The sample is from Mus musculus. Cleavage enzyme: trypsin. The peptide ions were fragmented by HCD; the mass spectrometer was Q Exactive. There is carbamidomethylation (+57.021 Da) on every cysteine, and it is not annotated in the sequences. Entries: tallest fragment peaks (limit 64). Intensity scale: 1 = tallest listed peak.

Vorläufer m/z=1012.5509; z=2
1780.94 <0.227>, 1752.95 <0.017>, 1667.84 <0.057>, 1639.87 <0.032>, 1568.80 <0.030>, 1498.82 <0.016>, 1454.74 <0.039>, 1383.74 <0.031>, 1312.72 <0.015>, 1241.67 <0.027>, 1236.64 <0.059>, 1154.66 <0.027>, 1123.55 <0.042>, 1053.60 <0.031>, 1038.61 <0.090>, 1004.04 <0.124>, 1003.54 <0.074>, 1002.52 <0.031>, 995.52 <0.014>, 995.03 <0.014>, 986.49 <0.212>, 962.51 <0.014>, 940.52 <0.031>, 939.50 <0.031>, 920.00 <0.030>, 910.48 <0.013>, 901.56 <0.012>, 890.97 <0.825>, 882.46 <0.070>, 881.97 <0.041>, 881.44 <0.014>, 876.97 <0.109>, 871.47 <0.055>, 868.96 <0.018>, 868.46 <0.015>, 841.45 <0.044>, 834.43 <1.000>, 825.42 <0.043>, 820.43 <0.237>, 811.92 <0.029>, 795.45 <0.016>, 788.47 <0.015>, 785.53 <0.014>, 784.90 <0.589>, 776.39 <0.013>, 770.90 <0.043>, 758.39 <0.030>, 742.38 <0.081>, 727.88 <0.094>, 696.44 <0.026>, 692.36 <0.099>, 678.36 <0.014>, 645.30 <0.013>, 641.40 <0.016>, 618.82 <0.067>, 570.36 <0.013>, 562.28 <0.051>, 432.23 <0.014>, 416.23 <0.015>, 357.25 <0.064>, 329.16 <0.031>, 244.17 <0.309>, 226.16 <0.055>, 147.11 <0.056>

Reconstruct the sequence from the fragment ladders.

The precursor at m/z 1012.5509, charge 2+, has a neutral mass of 2023.087 Da.

From the C-terminus, the y series, with water plus one proton (19.018) as its origin:
y1 147.11: +128.09 = K
y2 244.17: +97.06 = P
y3 357.25: +113.08 = L/I
y5 570.36: +213.11 = tentatively G + R, or N + V, order unknown
y6 641.40: +71.04 = A
y7 788.47: +147.07 = F
y8 901.56: +113.09 = L/I
y9 1038.61: +137.05 = H
MH+ minus the last y ion: 985.48 = a gap, left open

From the N-terminus, the b series, with one proton (1.007) as its origin:
b ion 329.16: +328.15 = a gap, left open
b ion 645.30: +316.14 = tentatively C(+57.02) + R, order unknown
b ion 758.39: +113.09 = L/I
b ion 871.47: +113.08 = L/I
b ion 986.49: +115.02 = D
b ion 1123.55: +137.06 = H
b ion 1236.64: +113.09 = L/I
b ion 1454.74: +218.10 = tentatively A + F, order unknown
b ion 1568.80: +114.06 = N
b ion 1780.94: +212.14 = tentatively L/I + V, order unknown
Subtract the last b ion from the whole peptide (MH+, less water): 225.14 = tentatively K + P, order unknown

Joining the ladders at b 1568.80 and y 357.25: 99.05 = V

The steps fix [328.15][316.14]LLDHLFANVLPK, where a mass stands for residues that they leave open. Mass does not tell L from I, so L stands for either.

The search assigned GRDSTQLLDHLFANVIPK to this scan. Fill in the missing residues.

The gap of 328.15 is GRD, calculated 328.150.
The gap of 316.14 is STQ, calculated 316.138.
Its calculated mass is 2023.085 Da, and the precursor gives 2023.087.

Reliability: confident
Matched peaks: b15²⁺ at 834.43; b16²⁺ at 890.97; b14²⁺ at 784.90; y2 at 244.17; b16 at 1780.94; b9 at 986.49; precursor-NH3²⁺ at 1004.04; b12²⁺ at 692.36; b13²⁺ at 727.88; y9 at 1038.61; precursor-H2O²⁺ at 1003.54; b16-NH3²⁺ at 882.46; b11²⁺ at 618.82; y3 at 357.25; b11 at 1236.64; b15 at 1667.84; y1 at 147.11; b8 at 871.47; y2-H2O at 226.16; b10²⁺ at 562.28; b15-H2O²⁺ at 825.42; b10 at 1123.55; b16-H2O²⁺ at 881.97; b13 at 1454.74; a15 at 1639.87; b17²⁺ at 939.50; b3 at 329.16; b14 at 1568.80; b7 at 758.39; a16 at 1752.95; y6 at 641.40; y7 at 788.47; int. FANV at 432.23; b6 at 645.30; b14-NH3²⁺ at 776.39; y5 at 570.36; y8 at 901.56